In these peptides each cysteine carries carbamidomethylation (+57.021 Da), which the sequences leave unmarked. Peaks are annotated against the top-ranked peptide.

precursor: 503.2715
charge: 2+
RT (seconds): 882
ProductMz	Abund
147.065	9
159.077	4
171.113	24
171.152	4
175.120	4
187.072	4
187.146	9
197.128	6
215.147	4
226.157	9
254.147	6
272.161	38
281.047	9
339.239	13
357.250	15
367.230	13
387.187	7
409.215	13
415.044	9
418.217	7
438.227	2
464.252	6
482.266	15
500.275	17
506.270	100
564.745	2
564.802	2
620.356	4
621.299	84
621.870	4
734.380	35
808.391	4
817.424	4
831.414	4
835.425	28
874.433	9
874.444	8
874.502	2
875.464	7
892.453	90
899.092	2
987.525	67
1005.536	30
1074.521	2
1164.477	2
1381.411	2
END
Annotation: 175.120 is y1 +R, 409.215 is y3 +YA, 506.270 is y4 +P, 621.299 is y5 +D, 734.380 is y6 +I, 835.425 is y7 +T, 418.217 is y7++, 892.453 is y8 +G, 171.113 is b2 +IG, 272.161 is b3 +T, 500.275 is b5 +ID, 831.414 is b8 +PYA, 817.424 is y7-H2O, 874.444 is y8-H2O, 254.147 is b3-H2O, 367.230 is b4-H2O, 482.266 is b5-H2O, 1005.536 is precursor, 159.077 is internal-GT, 387.187 is internal-GTID
ID: IGTIDPYAR, 99%
PTMs: none; Monoisotopic mass: 1004.5291 Da; Mass error: -0.6 ppm; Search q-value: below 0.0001; Residues the ladder does not order: Y7-A8

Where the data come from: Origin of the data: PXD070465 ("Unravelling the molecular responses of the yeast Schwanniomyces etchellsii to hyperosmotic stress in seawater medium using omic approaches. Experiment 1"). Experimental condition: organism: Schwanniomyces etchellsii; strain: CECT 11406; material: yeast cells. The protein sample was treated with trypsin for digestion. The peptides were measured on TripleTOF 6600+.